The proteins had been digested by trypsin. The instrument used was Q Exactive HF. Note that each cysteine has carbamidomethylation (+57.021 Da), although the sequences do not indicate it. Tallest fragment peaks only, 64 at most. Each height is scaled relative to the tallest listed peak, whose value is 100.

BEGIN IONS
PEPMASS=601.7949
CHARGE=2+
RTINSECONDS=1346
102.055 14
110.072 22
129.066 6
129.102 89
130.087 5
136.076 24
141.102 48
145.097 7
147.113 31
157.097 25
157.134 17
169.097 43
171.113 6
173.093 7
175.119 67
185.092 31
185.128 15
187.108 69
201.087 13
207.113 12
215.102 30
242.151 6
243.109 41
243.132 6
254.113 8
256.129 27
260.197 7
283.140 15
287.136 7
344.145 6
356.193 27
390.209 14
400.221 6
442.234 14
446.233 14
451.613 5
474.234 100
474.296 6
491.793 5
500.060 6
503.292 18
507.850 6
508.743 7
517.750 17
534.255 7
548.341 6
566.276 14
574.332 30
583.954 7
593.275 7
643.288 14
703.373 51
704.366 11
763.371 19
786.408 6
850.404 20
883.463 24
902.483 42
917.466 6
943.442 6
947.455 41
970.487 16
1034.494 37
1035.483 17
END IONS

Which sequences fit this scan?
APSPSGLM[+15.9949]SPSR, firm

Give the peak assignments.
y1 +R: 175.119
y4 +SPS: 446.233
y5 +M[+15.9949]: 593.275
y7 +GL: 763.371
y8 +S: 850.404
y9 +P: 947.455
y9^2: 474.234
y10 +S: 1034.494
y10^2: 517.750
y11^2 +P: 566.276
b2 +AP: 169.097
b3 +S: 256.129
y8-64: 786.408
y9-64: 883.463
y9-64^2: 442.234
y10-64: 970.487
y10-18^2: 508.743
a2: 141.102

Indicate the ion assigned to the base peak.
You are looking at y9^2 at m/z 474.234, which corresponds to the last 9 residues (PSGLMSPSR), charge 2+.

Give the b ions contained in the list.
b2 and b3.